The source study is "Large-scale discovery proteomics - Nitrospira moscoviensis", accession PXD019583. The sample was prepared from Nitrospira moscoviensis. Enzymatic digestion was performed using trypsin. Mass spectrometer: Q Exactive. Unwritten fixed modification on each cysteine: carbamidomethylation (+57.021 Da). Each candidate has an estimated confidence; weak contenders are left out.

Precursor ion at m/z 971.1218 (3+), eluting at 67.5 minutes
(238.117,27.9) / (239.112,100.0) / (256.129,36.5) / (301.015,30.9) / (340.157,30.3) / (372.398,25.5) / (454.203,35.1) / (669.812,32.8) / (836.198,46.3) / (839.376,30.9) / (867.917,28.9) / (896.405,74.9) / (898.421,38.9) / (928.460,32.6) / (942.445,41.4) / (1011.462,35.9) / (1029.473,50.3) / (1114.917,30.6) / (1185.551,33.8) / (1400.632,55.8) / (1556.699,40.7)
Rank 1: THTNPLSFMPSAAGVGSAAAFGHSAEHMK
Certainty: 90%
Modifications: none | Molecular formula: C126H191N37O39S2 | Monoisotopic mass: 2910.3541 Da | Precursor error: -3.6 ppm | Backbone bonds with an ion: 10 of 28 | From protein: 2-oxoglutarate:ferredoxin oxidoreductase delta subunit (forD, A0A0K2G932) | Position in protein: 225-253 | Precursor neutral mass: 2910.344 Da | Order not fixed by the main ion series: T1-H2, P5-F8, P10-A13, G14-V15, G16-A18, A19-F21, H23-K29
Peaks accounted for:
* 239.112 = b2
* 896.405 = y8
* 1400.632 = y14
* 1029.473 = b9
* 1556.699 = y16
* 898.421 = b8
* 256.129 = int PSA
* 1011.462 = b9-H2O
* 454.203 = b4
* 1185.551 = y11
* 669.812 = b13-NH3++
* 839.376 = y7
* 340.157 = b3
* 238.117 = int PSA-H2O